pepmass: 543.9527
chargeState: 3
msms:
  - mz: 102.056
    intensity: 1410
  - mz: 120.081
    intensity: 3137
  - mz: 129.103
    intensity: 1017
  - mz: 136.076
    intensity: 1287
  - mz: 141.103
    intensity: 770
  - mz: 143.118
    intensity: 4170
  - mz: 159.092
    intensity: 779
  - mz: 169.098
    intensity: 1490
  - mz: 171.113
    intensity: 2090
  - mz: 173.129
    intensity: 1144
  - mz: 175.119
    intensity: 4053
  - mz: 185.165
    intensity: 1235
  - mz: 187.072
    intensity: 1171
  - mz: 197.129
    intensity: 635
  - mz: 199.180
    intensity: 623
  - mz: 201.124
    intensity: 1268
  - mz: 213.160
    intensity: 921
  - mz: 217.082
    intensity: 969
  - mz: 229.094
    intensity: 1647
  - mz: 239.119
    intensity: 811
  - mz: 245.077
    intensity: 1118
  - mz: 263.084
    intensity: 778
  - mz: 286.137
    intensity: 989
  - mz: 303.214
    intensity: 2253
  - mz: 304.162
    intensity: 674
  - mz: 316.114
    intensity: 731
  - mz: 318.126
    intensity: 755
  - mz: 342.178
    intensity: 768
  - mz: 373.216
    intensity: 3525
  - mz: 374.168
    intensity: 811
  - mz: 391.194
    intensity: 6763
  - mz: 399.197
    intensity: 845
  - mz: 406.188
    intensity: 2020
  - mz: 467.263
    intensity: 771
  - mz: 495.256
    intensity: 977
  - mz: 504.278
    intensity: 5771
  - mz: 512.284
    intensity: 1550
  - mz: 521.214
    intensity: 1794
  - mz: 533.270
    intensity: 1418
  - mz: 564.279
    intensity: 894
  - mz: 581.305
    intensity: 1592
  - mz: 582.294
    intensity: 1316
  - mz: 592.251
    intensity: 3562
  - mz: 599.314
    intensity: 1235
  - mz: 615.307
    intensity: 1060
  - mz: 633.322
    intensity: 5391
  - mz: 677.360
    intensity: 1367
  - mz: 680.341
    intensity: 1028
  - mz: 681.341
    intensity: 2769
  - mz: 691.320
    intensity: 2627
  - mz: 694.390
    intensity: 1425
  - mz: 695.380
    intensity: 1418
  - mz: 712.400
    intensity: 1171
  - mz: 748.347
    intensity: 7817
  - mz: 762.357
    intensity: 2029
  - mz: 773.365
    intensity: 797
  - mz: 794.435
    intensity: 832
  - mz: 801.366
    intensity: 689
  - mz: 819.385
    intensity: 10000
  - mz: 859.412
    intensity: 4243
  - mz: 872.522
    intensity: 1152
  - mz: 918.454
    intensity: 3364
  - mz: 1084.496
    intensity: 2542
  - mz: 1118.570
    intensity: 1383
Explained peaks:
| m/z | ion |
|---|---|
| 175.119 | y1 +R |
| 304.162 | y2 +E |
| 391.194 | y3 +S |
| 504.278 | y4 +I |
| 633.322 | y5 +E |
| 748.347 | y6 +D |
| 819.385 | y7 +A |
| 918.454 | y8 +V |
| 1118.570 | y10 +SI |
| 171.113 | b2 +GL |
| 399.197 | b4 +NN |
| 512.284 | b5 +I |
| 599.314 | b6 +S |
| 712.400 | b7 +I |
| 374.168 | y3-NH3 |
| 615.307 | y5-H2O |
| 495.256 | b5-NH3 |
| 581.305 | b6-H2O |
| 582.294 | b6-NH3 |
| 694.390 | b7-H2O |
| 695.380 | b7-NH3 |
| 794.435 | b8-NH3 |
| 143.118 | a2 |
| 173.129 | internal IS-CO |
| 185.165 | internal IV-CO |
| 187.072 | internal AD |
| 201.124 | internal IS |
| 213.160 | internal IV |
| 217.082 | internal SE |
| 229.094 | internal NN |
| 245.077 | internal DE |
| 316.114 | internal ADE |
| 342.178 | internal LNN |
| 102.056 | immonium E |
Assignment: GLNNISIVADEISER (0.99)
Modifications: none; Molecular formula: C68H116N20O26; Theoretical neutral mass: 1628.8370 Da; Precursor mass error: -0.4 ppm; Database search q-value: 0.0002; Protein: Uncharacterized protein (Tb10.6k15.3930, Q38AS3); Location: 89-103; Order not fixed by the main ion series: G1-L2

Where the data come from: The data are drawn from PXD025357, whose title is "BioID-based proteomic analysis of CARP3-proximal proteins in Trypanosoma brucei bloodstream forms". The sample material stems from Trypanosoma brucei. Recorded for this sample: material: cells; time: bloodstream form. The protein sample was treated with trypsin for digestion. Which instrument? Q Exactive. These are deconvoluted peaks, so an ion of higher charge, the precursor included, can appear at its 1+ m/z.